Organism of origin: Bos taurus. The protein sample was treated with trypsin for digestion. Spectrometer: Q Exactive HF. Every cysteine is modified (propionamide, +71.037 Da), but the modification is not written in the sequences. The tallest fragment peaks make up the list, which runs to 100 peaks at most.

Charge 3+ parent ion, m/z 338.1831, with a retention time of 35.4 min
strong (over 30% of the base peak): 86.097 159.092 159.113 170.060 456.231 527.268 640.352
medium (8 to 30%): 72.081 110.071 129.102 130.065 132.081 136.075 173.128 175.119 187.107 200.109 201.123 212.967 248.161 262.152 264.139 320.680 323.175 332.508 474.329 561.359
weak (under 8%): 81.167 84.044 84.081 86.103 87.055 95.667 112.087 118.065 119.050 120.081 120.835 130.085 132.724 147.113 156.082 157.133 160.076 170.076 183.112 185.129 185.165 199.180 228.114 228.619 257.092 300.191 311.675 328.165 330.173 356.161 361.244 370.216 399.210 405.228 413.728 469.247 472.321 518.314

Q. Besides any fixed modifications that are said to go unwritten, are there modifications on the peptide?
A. None to report.

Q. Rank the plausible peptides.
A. WSVLAGHSR
How sure: 99%

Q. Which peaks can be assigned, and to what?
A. 86.097 -> imm. L/I, 159.092 -> imm. W, 527.268 -> y(5), 159.113 -> internal SV-CO, 456.231 -> y(4), 640.352 -> y(6), 72.081 -> imm. V, 320.680 -> y(6)^2, 187.107 -> internal SV, 110.071 -> imm. H, 264.139 -> y(5)^2, 262.152 -> y(2), 200.109 -> y(3)^2, 332.508 -> precursor-NH3^3, 175.119 -> y(1), 300.191 -> internal SVL, 228.619 -> y(4)^2, 399.210 -> y(3), 157.133 -> internal LA-CO, 370.216 -> y(7)^2, 185.129 -> internal LA, 112.087 -> imm. R-NH3, 311.675 -> y(6)-H2O^2, 413.728 -> y(8)^2

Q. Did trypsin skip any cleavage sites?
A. No, none.

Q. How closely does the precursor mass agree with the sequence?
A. Computed m/z 338.1823, giving +2.4 ppm error.

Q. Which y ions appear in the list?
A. y1, y2, y3, y4, y5, y6, y7 and y8.